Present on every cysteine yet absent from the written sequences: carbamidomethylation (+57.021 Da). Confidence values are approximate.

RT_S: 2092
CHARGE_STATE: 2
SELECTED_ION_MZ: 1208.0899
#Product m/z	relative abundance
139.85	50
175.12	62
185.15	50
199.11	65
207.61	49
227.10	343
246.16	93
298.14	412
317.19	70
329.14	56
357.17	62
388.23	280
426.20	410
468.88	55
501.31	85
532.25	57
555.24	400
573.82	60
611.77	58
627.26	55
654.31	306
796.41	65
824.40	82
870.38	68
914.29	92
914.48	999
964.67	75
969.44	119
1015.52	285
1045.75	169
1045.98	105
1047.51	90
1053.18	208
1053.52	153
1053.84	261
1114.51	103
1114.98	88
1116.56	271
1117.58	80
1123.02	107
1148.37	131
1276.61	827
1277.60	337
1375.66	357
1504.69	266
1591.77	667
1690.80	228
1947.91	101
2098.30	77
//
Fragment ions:
  175.12 y1
  246.16 y2
  317.19 y3
  388.23 y4
  501.31 y5
  914.48 y9
  1015.52 y10
  1116.56 y11
  1276.61 y12
  1375.66 y13
  1504.69 y14
  1591.77 y15
  1690.80 y16
  1947.91 y18
  1123.02 y21^2
  824.40 b8
  1114.51 y21-17^2
  796.41 a8
  199.11 internal TP
  227.10 internal PE
  298.14 internal PEA
  329.14 internal EAQ
  357.17 internal QEV
  426.20 internal PEAQ
  654.31 internal PEAQEV
First choice: GIPEAQEVSEVCTTPGCVIAAAR
ID confidence: 99%
Not ruled out: none in contention
Modified residues: only the fixed ones | Mass error: +3.4 ppm | Intensity explained: 70% | Source protein: Membrane metallo-endopeptidase-like 1 (MMEL1, Q495T6) | Protein positions: 78-100 | Neutral mass: 2414.165 Da

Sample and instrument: The sample derives from Homo sapiens. Experimental condition: material: ejaculated spermatozoa. The digesting enzyme was trypsin. The experiment used HCD for fragmentation.